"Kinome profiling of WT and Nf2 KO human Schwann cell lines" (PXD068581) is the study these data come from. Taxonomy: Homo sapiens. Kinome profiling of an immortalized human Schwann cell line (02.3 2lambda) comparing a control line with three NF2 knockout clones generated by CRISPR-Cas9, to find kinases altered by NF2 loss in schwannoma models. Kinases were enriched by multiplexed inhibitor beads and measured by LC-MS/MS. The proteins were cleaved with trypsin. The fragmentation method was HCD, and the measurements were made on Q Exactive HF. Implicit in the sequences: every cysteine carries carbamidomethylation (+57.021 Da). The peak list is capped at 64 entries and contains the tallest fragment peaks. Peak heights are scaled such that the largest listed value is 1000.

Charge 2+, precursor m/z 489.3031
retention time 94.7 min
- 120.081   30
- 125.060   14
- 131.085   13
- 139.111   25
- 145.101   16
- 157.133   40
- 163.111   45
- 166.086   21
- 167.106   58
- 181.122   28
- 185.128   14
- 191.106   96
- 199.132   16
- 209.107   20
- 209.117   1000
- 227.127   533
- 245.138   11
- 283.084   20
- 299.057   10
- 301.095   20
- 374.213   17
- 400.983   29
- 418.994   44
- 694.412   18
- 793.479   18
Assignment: ALVSLSFLK (prob. 0.40)
Measured neutral mass: 976.592 Da
Fragment ions: a2 = 157.133, Imm-F = 120.081, y6 = 694.412, y7 = 793.479, b2 = 185.128